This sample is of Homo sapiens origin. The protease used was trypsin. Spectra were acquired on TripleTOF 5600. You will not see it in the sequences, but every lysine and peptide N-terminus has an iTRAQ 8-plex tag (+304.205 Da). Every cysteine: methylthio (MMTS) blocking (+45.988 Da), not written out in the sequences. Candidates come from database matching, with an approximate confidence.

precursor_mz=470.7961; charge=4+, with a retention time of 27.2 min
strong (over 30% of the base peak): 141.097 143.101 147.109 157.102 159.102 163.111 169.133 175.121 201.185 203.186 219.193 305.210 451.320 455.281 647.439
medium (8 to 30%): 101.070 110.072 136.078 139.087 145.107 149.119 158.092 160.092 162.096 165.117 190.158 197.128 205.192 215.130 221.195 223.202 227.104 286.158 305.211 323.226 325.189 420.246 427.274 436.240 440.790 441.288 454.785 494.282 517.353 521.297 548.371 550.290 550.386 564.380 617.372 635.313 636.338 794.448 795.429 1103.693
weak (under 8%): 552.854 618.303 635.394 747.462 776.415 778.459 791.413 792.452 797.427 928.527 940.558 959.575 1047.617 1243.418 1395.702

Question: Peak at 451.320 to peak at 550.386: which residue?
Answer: They sit 99.066 apart, and that matches valine (V) (residue mass 99.068).

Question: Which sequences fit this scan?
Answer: DGKPVQPVK [high, 95%]

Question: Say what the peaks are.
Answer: 101.070 is imm. Q, 305.211 is whole tag, 420.246 is b1, 451.320 is y1, 455.281 is b3(2+), 550.386 is y2, 617.372 is b6(2+), 647.439 is y3

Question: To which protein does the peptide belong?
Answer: Zinc finger matrin-type protein 2 (ZMAT2, Q96NC0), residues 37 to 45.

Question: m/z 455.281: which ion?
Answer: At m/z 455.281: b3(2+), corresponding to the first 3 residues (DGK), charge 2+.

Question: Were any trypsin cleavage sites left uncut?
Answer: The peptide contains none.